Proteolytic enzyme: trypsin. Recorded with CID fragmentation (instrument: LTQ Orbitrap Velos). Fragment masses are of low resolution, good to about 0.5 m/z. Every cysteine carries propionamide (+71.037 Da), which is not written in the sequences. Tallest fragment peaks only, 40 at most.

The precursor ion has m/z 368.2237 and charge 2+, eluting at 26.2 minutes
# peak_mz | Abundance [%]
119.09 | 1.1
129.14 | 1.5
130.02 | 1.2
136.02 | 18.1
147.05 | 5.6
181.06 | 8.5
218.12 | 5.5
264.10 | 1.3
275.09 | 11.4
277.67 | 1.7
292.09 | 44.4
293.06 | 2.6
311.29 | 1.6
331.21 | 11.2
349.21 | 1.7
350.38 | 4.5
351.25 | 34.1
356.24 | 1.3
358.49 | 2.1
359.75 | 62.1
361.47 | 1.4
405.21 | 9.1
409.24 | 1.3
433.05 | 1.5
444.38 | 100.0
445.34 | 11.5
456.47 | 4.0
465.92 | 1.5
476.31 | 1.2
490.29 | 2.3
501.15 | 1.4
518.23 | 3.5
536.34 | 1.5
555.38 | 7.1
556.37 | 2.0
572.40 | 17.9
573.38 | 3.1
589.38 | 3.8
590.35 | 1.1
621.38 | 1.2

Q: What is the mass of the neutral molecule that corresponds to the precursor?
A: The value is 734.433 Da, the product of (m/z − 1.00728) and 2.

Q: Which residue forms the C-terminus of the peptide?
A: Lysine [K].

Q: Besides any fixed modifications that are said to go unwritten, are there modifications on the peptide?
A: No modifications to list.

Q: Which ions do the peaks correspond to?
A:
Imm-Y: 136.02
y1: 147.05
y2: 218.12
b3-NH3: 275.09
b3: 292.09
y3: 331.21
b4: 405.21
y4: 444.38
y4 M+1: 445.34
a5: 490.29
b5: 518.23

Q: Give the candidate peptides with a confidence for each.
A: AGYLIAK - 0.98

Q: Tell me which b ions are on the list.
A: b3, b4 and b5.

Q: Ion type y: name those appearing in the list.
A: y1, y2, y3 and y4.